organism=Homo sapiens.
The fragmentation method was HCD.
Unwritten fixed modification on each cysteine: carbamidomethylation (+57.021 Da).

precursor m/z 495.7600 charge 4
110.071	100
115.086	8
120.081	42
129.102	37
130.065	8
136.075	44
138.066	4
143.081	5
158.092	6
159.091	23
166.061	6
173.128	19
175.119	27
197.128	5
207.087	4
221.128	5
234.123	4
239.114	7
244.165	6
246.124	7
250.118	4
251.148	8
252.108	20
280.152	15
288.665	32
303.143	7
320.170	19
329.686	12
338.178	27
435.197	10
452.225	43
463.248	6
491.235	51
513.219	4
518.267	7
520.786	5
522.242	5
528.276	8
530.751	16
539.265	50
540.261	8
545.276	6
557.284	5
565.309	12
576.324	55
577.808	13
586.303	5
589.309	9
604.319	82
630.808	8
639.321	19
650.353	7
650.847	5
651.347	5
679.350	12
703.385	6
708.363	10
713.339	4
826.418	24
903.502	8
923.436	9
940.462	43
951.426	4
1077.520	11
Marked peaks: immonium H = 110.071, immonium F = 120.081, immonium Y = 136.075, y1-NH3 = 158.092, y1 = 175.119, b4(2+) = 246.124, internal-IH = 251.148, internal-HN = 252.108, b2-NH3 = 303.143, b2 = 320.170, y2 = 338.178, y3-NH3 = 435.197, y3 = 452.225, b4 = 491.235, internal-HNFN = 513.219, b9(2+) = 520.786, y8-NH3(2+) = 530.751, y8(2+) = 539.265, y4 = 565.309, a5 = 576.324, b10(2+) = 577.808, b5-H2O = 586.303, b5 = 604.319, y10-NH3(2+) = 630.808, y10(2+) = 639.321, b11(2+) = 651.347, y5 = 679.350, b6 = 703.385, b12(2+) = 708.363, y6 = 826.418, b8 = 903.502, y7-NH3 = 923.436, y7 = 940.462, y8 = 1077.520
Rank 1: YRGNLVSIHNFNINYR - secure, 99%
Elemental formula: C89H134N28O24; Explained intensity: 74%; Bonds covered: 12 of 15; From protein: Bone marrow proteoglycan (PRG2, P13727); Observed mass: 1979.011 Da; Residues the ladder does not order: Y1-R2, G3-N4, S7-I8